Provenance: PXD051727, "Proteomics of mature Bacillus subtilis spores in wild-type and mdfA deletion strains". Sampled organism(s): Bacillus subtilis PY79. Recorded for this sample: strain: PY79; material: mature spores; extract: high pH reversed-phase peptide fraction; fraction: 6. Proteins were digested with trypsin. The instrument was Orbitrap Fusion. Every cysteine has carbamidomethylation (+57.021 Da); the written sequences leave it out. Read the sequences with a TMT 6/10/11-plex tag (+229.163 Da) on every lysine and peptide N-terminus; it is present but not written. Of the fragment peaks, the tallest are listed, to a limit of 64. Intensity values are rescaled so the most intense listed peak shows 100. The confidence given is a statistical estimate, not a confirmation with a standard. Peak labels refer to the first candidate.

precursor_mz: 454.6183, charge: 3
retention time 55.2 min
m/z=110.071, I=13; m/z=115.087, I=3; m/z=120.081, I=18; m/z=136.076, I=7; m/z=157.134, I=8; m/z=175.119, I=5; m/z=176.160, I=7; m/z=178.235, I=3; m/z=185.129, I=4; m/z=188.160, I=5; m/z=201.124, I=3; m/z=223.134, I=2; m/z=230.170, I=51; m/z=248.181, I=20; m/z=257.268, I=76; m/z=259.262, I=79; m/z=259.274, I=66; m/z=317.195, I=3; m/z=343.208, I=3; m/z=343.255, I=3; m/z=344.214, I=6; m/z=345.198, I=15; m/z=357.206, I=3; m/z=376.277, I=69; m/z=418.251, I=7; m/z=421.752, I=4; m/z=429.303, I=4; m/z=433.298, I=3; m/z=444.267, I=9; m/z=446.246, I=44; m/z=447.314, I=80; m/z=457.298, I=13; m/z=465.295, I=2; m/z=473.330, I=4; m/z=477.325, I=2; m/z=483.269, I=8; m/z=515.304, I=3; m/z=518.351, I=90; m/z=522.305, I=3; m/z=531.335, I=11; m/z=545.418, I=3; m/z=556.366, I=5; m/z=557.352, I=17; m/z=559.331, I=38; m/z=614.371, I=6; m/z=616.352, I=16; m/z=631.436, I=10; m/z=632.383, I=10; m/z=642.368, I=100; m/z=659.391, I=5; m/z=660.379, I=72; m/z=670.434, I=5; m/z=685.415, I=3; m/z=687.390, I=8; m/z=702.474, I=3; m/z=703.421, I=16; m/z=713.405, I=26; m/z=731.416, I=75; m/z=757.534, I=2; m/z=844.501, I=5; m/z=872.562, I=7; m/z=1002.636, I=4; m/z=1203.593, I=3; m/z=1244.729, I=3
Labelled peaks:
- y1, 376.28
- y2, 447.31
- y3, 518.35
- y4, 631.44
- y5, 702.47
- b1, 345.20
- b2, 446.25
- b3, 559.33
- b4, 660.38
- b5, 731.42
- b6, 844.50
- y2-H2O, 429.30
- b4-H2O, 642.37
- b5-H2O, 713.41
- a2, 418.25
- a3, 531.34
- a4, 632.38
- a5, 703.42
- AI-CO internal, 157.13
- AI internal, 185.13
- tag ion, 230.17
Best hit: DTLTAIAAK
Confidence in the match: almost certain
Lower-ranked matches: none in contention
Calculated mass: 1360.8332 Da
Mass error: -0.1 ppm
Matched intensity: 61%
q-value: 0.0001
Protein's organism: Bacillus subtilis
Order taken from the database: none